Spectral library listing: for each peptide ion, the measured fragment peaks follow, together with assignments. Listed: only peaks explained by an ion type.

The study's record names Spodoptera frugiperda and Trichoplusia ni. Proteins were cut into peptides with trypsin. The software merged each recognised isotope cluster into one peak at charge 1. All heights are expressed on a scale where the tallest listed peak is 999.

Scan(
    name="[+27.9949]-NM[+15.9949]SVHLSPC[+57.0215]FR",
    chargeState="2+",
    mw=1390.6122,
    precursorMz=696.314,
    masses=[110.0716,120.0810,173.1285,175.1190,201.1235,223.1554,226.0822,251.1502,290.0803,313.1144,359.1007,377.1116,458.1689,549.2412,562.2434,579.2709,613.2380,649.2792,662.3267,666.3027,779.3860,898.4346,899.4207,916.4452,1015.5167,1102.5479],
    heights=[543,160,56,198,47,83,91,143,217,71,204,63,87,159,94,348,141,52,44,704,632,53,48,999,128,98],
    ion=["H immonium","F immonium","int LS-CO","y1","int LS","int HL-CO","b2-CH4SO","int HL","b2","b3-CH4SO","b3-H2O","b3","b4-H2O","b5-CH4SO","y4-NH3","y4","b5","y5-NH3","b6-CH4SO","y5","y6","y7-H2O","y7-NH3","y7","y8","y9"]
)
Reliability: fairly confident, 90%

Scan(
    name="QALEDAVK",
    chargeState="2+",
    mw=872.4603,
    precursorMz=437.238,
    masses=[129.1023,130.0864,147.1128,172.1079,182.0924,183.0766,187.0711,200.1029,215.1391,243.1340,245.0764,246.1811,295.1763,296.1589,298.1031,316.1139,317.2181,358.1604,424.2174,429.1959,432.2452,539.2452,543.2772,561.2878,610.2827,674.3715,709.3517,745.4099],
    heights=[516,675,999,206,399,181,83,80,114,146,78,299,128,106,77,289,365,167,146,148,440,754,329,679,737,434,93,99],
    ion=["y1-H2O","y1-NH3","y1","a2","b2-H2O","b2-NH3","int DA","b2","int LE-CO","int LE","int ED","y2","b3-H2O","b3-NH3","int EDA-H2O","int EDA","y3","int LED","b4-H2O","int ALED","y4","b5-H2O","y5-H2O","y5","b6-H2O","y6","b7-H2O","y7"]
)
Reliability: confident, 99%

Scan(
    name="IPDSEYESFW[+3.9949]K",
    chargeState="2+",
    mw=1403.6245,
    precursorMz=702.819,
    masses=[120.0810,129.1024,130.0864,136.0757,147.1128,183.1493,211.1440,300.1179,337.1865,429.1611,484.2558,571.2879,700.3311,863.3907,1079.4698,1194.4958,1291.5479],
    heights=[999,682,528,657,764,358,233,303,439,268,230,646,305,478,702,901,700],
    ion=["F immonium","y1-H2O","y1-NH3","Y immonium","y1","a2","b2","int PDS","y2","int PDSE","y3","y4","y5","y6","y8","y9","y10"]
)
Reliability: fairly confident, 90%